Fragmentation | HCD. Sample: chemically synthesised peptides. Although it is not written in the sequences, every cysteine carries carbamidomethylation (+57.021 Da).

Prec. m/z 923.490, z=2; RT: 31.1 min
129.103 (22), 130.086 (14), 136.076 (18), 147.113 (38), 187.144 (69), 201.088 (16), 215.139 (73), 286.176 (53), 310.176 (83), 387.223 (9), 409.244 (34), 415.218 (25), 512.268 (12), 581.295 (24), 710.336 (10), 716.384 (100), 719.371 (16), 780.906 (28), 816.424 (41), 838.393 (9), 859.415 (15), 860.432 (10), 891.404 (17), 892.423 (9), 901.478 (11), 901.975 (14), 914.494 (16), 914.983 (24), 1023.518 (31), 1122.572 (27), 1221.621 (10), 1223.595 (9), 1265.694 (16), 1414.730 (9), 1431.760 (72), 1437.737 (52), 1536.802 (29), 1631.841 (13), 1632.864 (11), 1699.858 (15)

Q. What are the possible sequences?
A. TLAEPLVQRGAEGDVYK
Match confidence: secure

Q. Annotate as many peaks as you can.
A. 129.103 -> y1-H2O, 130.086 -> y1-NH3, 136.076 -> Y immonium, 147.113 -> y1, 187.144 -> a2, 201.088 -> int(AE), 215.139 -> b2, 286.176 -> b3, 310.176 -> y2, 387.223 -> a4, 409.244 -> y3, 415.218 -> b4, 512.268 -> b5, 581.295 -> y5, 710.336 -> y6, 716.384 -> y13(2+), 719.371 -> b14(2+), 780.906 -> y14(2+), 816.424 -> y15(2+), 838.393 -> y8, 914.983 -> parent-NH3(2+), 1221.621 -> y11, 1265.694 -> b12, 1414.730 -> y13-NH3, 1431.760 -> y13, 1437.737 -> b14, 1536.802 -> b15, 1631.841 -> y15, 1699.858 -> b16

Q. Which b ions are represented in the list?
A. b2, b3, b4, b5, b12, b14, b15 and b16.

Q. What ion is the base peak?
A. The signal at m/z 716.384 is annotated y13(2+): the last 13 residues (PLVQRGAEGDVYK), charge 2+.

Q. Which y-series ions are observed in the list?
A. y1, y2, y3, y5, y6, y8, y11, y13, y14 and y15.

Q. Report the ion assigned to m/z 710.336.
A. At m/z 710.336 the ion is y6, which denotes the last 6 residues (EGDVYK), charge 1+.